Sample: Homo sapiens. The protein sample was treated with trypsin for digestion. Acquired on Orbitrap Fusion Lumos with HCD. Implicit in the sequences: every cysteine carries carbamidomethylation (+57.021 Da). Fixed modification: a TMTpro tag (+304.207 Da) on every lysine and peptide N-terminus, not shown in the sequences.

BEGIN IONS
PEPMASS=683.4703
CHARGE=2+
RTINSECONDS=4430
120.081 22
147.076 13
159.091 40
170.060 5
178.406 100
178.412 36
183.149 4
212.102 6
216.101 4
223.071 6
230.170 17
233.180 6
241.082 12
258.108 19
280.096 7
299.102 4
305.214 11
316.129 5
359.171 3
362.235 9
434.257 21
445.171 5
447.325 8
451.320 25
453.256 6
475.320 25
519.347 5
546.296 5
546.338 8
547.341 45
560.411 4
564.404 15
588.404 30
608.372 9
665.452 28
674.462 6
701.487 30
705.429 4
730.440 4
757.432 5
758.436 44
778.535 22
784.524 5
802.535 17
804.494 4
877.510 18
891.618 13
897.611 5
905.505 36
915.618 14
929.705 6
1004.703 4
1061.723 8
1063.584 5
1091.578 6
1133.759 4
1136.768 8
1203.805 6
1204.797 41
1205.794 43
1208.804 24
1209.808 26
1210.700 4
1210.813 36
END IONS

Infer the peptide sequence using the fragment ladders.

Precursor at m/z 683.4703 and 2+, hence neutral mass 1364.926 Da.

The y series goes from the C-terminus, and its starting value is water plus a proton (19.018):
y1 451.320: +432.302 = K(+304.21)
y2 564.404: +113.084 = L/I
y3 665.452: +101.048 = T
y4 778.535: +113.083 = L/I
y5 891.618: +113.083 = L/I
y6 1004.703: +113.085 = L/I
From the final y ion to the whole peptide (MH+): 361.23 = G with the terminal +304.21

With a proton (1.007) as the starting point, the b ladder from the N-terminus reads:
b1 362.235: +361.228 = G with the terminal +304.21
b2 475.320: +113.085 = L/I
b3 588.404: +113.084 = L/I
b4 701.487: +113.083 = L/I
b5 802.535: +101.048 = T
b6 915.618: +113.083 = L/I
Subtracting water and the last b ion from MH+: 432.30 = K(+304.21)

Result: GLILTLK, 1364.925 Da (calculated). The mass differences alone cannot distinguish L from I.

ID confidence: very high, 99%
Marked peaks: 451.32 y1, 564.40 y2, 665.45 y3, 778.54 y4, 891.62 y5, 1004.70 y6, 362.24 b1, 475.32 b2, 588.40 b3, 701.49 b4, 802.54 b5, 915.62 b6, 784.52 b5-18, 897.61 b6-18, 447.33 a2, 560.41 a3, 674.46 precursor-18^2, 305.21 whole tag